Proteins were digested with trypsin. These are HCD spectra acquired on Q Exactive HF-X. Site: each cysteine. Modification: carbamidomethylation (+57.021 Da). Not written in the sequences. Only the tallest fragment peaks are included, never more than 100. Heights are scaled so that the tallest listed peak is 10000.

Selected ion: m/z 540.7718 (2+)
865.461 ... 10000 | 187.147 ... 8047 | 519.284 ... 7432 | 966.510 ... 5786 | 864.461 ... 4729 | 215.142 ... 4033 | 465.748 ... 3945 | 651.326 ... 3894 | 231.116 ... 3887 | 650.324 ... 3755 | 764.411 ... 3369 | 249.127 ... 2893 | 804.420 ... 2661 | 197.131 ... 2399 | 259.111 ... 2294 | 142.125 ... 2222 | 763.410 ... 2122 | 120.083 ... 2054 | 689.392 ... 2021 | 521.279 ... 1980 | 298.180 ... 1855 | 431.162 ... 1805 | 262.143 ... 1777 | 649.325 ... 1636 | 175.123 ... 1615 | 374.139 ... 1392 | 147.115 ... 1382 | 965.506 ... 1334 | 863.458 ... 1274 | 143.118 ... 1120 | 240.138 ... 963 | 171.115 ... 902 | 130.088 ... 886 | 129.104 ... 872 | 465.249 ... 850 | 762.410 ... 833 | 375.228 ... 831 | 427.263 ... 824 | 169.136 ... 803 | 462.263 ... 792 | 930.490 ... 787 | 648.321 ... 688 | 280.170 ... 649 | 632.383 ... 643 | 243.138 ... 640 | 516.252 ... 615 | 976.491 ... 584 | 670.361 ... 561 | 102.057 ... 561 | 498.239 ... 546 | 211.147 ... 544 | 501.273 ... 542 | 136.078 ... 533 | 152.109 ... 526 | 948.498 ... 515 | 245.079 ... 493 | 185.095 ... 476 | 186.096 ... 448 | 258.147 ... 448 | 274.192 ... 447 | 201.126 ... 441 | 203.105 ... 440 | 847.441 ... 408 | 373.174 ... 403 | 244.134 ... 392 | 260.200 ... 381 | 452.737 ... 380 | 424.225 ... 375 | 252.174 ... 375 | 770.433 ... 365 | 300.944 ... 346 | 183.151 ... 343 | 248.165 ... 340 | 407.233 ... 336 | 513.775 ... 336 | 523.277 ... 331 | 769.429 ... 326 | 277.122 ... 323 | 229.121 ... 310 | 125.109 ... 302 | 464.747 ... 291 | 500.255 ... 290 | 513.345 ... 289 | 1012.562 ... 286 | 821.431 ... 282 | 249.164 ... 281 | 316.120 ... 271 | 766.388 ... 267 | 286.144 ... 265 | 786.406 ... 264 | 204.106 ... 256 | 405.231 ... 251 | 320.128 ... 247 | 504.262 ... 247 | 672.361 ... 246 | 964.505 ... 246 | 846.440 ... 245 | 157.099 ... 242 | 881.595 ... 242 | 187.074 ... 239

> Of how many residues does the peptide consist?
It contains 10 residues.

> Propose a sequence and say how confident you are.
EFDGIGSLDK
Match confidence: near certain, 99%

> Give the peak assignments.
147.115 y1, 262.143 y2, 375.228 y3, 462.263 y4, 519.284 y5, 689.392 y7, 804.420 y8, 277.122 b2, 129.104 y1-H2O, 130.088 y1-NH3, 244.134 y2-H2O, 501.273 y5-H2O, 672.361 y7-NH3, 786.406 y8-H2O, 259.111 b2-H2O, 374.139 b3-H2O, 431.162 b4-H2O, 102.057 a1, 249.127 a2, 240.138 internal IGS-H2O, 258.147 internal IGS, 286.144 internal DGI, 320.128 internal FDG, 373.174 internal GSLD, 120.083 imm F

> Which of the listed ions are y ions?
y1, y2, y3, y4, y5, y7 and y8.

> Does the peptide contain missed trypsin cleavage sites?
No missed sites.

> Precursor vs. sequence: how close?
theoretical_mz=540.7640; error=+14.4 ppm.